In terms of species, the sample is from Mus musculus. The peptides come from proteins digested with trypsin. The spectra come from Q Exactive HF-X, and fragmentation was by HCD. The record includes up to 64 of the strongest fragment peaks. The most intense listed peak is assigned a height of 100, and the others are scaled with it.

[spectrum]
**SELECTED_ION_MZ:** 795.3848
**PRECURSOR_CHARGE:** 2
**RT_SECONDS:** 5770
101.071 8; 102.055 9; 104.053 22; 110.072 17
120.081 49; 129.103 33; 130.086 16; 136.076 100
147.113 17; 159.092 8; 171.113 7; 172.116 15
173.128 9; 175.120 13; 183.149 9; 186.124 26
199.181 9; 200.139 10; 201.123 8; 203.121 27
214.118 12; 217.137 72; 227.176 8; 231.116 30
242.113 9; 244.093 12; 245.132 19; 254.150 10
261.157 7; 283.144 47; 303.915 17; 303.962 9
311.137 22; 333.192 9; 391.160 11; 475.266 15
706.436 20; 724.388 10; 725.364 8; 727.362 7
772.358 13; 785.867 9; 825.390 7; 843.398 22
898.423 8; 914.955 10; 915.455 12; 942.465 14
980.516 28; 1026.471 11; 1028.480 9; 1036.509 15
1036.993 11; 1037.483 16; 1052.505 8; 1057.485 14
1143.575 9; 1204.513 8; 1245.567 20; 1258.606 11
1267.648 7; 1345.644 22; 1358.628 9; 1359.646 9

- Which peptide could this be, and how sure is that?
  #1 MLSDYGTTFVAAWK - secure

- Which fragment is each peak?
  Y immonium 136.08
a2 217.14
F immonium 120.08
y1-H2O 129.10
y9 980.52
M immonium 104.05
y12 1345.64
b2 245.13
y1 147.11
y1-NH3 130.09
y4 475.27
y11 1258.61
y10 1143.58
y2 333.19
W immonium 159.09